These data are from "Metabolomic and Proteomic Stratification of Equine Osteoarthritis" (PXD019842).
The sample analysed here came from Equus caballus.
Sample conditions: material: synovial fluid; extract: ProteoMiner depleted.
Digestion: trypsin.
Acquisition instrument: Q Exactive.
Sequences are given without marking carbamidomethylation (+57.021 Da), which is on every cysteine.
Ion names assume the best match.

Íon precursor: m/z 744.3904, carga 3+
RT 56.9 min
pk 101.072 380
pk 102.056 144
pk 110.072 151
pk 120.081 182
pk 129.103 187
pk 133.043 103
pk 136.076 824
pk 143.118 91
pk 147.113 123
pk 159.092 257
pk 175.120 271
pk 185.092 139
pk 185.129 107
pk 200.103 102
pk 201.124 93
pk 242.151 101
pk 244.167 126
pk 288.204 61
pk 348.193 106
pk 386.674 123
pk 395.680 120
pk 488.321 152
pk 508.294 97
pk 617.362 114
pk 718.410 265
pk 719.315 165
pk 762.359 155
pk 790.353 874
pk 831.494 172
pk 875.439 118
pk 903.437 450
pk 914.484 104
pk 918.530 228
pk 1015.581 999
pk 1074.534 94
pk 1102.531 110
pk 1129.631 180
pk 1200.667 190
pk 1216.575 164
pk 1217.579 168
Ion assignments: 101.072 Imm-Q, 102.056 Imm-E, 133.043 a1, 175.120 y1, 185.092 int. PS, 185.129 int. AL, 200.103 int. QA, 201.124 int. IS, 242.151 int. LQ, 288.204 y2, 386.674 b7-H2O^2, 395.680 b7^2, 488.321 y4, 508.294 y9^2, 617.362 y5, 718.410 y6, 719.315 b6, 762.359 a7, 790.353 b7, 831.494 y7, 875.439 a8, 903.437 b8, 918.530 y8, 1015.581 y9, 1074.534 a10, 1102.531 b10, 1129.631 y10, 1200.667 y11, 1216.575 b11, 1217.579 b11 M+1
Best candidate: CRDISSALQANPSLTELSLR
Certainty: near certain, 99%
Elemental formula: C92H159N29O33S
Monoisotopic mass: 2230.1376 Da
Precursor mass error: +5.3 ppm
Bonds covered: 13 of 19
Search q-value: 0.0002
Measured neutral mass: 2230.149 Da
Order not shown by the fragments: C1-S6, L17-S18